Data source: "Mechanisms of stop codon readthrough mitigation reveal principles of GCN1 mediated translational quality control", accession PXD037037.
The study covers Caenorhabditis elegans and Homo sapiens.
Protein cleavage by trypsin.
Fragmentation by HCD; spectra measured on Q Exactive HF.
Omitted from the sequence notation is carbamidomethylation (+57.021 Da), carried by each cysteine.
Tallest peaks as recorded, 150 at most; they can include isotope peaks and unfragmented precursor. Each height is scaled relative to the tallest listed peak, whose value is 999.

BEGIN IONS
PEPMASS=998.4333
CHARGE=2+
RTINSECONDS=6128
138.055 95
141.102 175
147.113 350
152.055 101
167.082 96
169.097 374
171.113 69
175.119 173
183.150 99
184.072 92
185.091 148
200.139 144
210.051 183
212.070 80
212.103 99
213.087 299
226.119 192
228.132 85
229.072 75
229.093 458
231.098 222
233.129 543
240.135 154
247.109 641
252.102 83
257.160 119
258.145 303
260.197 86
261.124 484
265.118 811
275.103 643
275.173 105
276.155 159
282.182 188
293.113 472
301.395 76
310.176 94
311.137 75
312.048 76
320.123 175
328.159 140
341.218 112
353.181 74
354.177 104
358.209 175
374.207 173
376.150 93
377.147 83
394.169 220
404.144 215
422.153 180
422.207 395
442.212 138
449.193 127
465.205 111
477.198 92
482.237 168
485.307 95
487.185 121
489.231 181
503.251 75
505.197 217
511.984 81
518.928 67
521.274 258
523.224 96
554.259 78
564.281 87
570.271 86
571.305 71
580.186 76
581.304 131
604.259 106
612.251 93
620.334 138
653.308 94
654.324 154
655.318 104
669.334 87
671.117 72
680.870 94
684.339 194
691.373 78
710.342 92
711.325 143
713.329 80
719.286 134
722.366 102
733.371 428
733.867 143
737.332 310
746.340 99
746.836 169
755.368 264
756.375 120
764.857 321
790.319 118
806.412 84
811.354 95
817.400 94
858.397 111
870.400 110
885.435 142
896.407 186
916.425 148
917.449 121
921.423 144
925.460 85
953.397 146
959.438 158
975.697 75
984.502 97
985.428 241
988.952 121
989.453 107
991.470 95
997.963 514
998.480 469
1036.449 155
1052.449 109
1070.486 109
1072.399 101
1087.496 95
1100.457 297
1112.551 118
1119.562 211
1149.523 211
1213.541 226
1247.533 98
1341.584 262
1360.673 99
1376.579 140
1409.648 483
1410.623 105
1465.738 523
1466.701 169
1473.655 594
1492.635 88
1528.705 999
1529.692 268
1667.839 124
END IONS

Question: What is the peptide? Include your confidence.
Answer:
* EYETPYLDDDAYVM[+15.9949]QK	0.99

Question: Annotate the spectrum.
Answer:
ion	m/z
y1+	147.113
y2-H2O+	257.160
y2-NH3+	258.145
a2+	265.118
b2-H2O+	275.103
y2+	275.173
b2+	293.113
y3-CH4SO+	358.209
int(PYL)	374.207
b3-H2O+	404.144
b3+	422.153
y3+	422.207
int(PYLD)	489.231
b4-H2O+	505.197
y4+	521.274
int(PYLDD)	604.259
y5+	684.339
y6-CH4SO+	691.373
int(PYLDDD)	719.286
y12++	737.332
y6+	755.368
y6+ iso1	756.375
y7+	870.400
b7+	896.407
y8+	985.428
y9+	1100.457
y10+	1213.541
y12+	1473.655

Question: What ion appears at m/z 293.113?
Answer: Assignment for m/z 293.113: b2+, i.e. the first 2 residues (EY), charge 1+.

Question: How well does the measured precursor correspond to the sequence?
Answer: Calculated m/z: 998.4300; error: +3.3 ppm.